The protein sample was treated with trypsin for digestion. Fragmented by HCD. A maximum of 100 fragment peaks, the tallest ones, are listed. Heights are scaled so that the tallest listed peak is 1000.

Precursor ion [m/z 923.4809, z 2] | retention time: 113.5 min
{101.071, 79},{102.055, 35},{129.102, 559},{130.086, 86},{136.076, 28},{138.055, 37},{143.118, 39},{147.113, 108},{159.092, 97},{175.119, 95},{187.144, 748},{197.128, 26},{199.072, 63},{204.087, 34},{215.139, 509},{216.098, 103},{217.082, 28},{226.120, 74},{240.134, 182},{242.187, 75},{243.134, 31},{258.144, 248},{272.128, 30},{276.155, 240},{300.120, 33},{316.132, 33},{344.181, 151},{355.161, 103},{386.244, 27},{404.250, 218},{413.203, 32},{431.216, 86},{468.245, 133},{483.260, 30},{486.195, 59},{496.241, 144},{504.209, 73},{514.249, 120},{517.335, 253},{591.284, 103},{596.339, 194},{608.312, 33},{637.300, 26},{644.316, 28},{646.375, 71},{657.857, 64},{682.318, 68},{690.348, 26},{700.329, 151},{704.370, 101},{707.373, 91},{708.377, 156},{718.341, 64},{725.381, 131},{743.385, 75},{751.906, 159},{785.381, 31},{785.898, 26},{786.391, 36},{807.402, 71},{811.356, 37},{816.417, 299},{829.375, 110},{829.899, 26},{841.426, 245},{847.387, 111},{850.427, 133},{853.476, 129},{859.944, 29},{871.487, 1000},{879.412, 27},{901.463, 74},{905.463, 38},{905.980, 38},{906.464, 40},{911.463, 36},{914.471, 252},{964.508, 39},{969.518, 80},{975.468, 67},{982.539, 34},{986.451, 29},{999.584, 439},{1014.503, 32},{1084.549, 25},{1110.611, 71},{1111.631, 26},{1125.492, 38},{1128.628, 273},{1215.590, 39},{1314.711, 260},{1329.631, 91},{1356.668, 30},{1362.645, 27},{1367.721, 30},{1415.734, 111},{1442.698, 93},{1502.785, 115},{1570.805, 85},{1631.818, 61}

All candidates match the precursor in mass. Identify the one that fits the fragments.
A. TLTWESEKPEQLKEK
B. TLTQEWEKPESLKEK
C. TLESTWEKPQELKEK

C
b and y ion matches: 18 for A, 12 for B and 27 for C.

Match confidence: 0.99
Fragment annotation: imm. Q = 101.071 | imm. E = 102.055 | y(1)-H2O = 129.102 | y(1)-NH3 = 130.086 | y(1) = 147.113 | imm. W = 159.092 | a(2) = 187.144 | b(2)-H2O = 197.128 | int. ES-H2O = 199.072 | b(2) = 215.139 | int. ES = 217.082 | int. PQ = 226.120 | int. LK = 242.187 | int. LE = 243.134 | y(2)-H2O = 258.144 | y(2) = 276.155 | int. WE = 316.132 | b(3) = 344.181 | int. PQE = 355.161 | y(3)-H2O = 386.244 | y(3) = 404.250 | b(4)-H2O = 413.203 | b(4) = 431.216 | int. PQEL = 468.245 | int. EKPQ = 483.260 | int. ESTW = 504.209 | b(5)-H2O = 514.249 | y(4) = 517.335 | int. PQELK = 596.339 | y(5) = 646.375 | y(10)++ = 657.857 | a(6) = 690.348 | b(6)-H2O = 700.329 | y(11)++ = 708.377 | b(6) = 718.341 | int. PQELKE = 725.381 | y(12)-NH3++ = 743.385 | y(12)++ = 751.906 | b(13)++ = 785.898 | y(13)-H2O++ = 807.402 | y(13)++ = 816.417 | b(7)-H2O = 829.375 | b(14)-H2O++ = 841.426 | b(7) = 847.387 | b(14)++ = 850.427 | y(7)-H2O = 853.476 | y(7) = 871.487 | prec-H2O++ = 914.471 | b(8) = 975.468 | y(8) = 999.584 | y(9)-H2O = 1110.611 | y(9) = 1128.628 | y(10) = 1314.711 | b(11) = 1329.631 | y(11) = 1415.734 | b(12) = 1442.698 | y(12) = 1502.785 | b(13) = 1570.805 | y(13) = 1631.818